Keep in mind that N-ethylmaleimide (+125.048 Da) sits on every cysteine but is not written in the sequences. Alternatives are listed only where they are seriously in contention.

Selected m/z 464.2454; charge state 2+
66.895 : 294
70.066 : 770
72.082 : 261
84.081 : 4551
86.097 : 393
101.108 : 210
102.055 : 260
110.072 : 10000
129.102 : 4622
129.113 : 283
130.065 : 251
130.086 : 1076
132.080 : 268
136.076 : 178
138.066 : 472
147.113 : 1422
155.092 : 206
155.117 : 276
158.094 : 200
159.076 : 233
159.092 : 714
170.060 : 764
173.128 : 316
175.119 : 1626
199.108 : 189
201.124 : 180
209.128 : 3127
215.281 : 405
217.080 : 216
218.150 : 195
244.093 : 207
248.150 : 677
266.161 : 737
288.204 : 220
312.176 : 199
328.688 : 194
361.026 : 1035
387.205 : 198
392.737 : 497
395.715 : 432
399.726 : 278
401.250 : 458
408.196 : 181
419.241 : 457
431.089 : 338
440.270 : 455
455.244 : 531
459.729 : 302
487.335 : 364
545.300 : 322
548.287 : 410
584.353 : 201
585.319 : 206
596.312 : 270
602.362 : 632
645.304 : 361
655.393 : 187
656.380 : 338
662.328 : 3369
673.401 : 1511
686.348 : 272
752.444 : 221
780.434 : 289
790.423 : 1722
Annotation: 175.119 -> y1, 288.204 -> y2, 419.241 -> y3, 548.287 -> y4, 662.328 -> y5, 790.423 -> y6, 395.715 -> y6^2, 266.161 -> b2, 158.094 -> y1-NH3, 645.304 -> y5-NH3, 387.205 -> y6-NH3^2, 248.150 -> b2-H2O, 455.244 -> precursor-H2O^2, 244.093 -> internal NE, 84.081 -> Imm-K-NH3, 86.097 -> Imm-L/I, 101.108 -> Imm-K, 102.055 -> Imm-E, 110.072 -> Imm-H, 129.113 -> Imm-R
Peptide matches:
  HKNEMLR (confidence 99%)
Mods: none
Molecular formula: C38H66N14O11S
Calculated monoisotopic mass: 926.4756 Da
Matched intensity: 52%
Backbone bonds with an ion: 6 of 6
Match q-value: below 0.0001
Protein match: ATPase family AAA domain-containing protein 3A (Atad3a, Q3KRE0)
Protein's organism: Rattus norvegicus
Stretches of unproven order: none

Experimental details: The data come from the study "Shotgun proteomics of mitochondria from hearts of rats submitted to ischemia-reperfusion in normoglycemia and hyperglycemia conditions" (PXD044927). The analysed material came from Rattus norvegicus. The sample was digested using trypsin. The peptides were measured on Q Exactive HF.